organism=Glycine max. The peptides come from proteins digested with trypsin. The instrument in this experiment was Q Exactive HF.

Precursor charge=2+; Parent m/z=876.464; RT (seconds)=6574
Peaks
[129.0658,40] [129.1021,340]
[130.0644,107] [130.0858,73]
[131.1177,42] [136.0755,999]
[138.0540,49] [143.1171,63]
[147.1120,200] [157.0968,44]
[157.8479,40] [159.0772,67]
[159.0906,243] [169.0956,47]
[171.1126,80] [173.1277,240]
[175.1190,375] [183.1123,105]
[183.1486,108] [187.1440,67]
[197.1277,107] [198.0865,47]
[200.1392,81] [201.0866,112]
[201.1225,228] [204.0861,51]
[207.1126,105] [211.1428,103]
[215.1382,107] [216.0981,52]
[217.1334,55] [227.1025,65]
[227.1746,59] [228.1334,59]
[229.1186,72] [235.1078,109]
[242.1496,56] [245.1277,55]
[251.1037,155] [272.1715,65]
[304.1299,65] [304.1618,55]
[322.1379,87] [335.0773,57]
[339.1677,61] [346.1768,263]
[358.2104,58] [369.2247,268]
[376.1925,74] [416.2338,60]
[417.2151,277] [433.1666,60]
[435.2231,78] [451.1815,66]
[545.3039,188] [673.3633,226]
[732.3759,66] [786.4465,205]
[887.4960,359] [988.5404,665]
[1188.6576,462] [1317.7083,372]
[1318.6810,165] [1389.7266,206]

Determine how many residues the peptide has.
Peptide length = 16 residues.

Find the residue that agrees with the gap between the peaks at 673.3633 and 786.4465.
Delta = 113.0832; match: leucine or isoleucine (L/I) (residue mass 113.0841).

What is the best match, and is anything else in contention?
1. ISYAESLTTLQAAVER (99%)

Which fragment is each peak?
136.08: imm. Y | 143.12: int AV-28 | 171.11: int AV | 173.13: a2 | 175.12: y1 | 183.11: b2-18 | 187.14: int LT-28 | 197.13: int LT-18 | 201.09: int AE | 201.12: b2 | 207.11: int YA-28 | 215.14: int LT | 229.12: int VE | 235.11: int YA | 242.15: int LQ | 251.10: int SY | 304.13: int SYA-18 | 304.16: y2 | 322.14: int SYA | 346.18: b3-18 | 417.22: b4-18 | 435.22: b4 | 451.18: int SYAE | 545.30: y5 | 673.36: y6 | 786.45: y7 | 887.50: y8 | 988.54: y9 | 1188.66: y11 | 1317.71: y12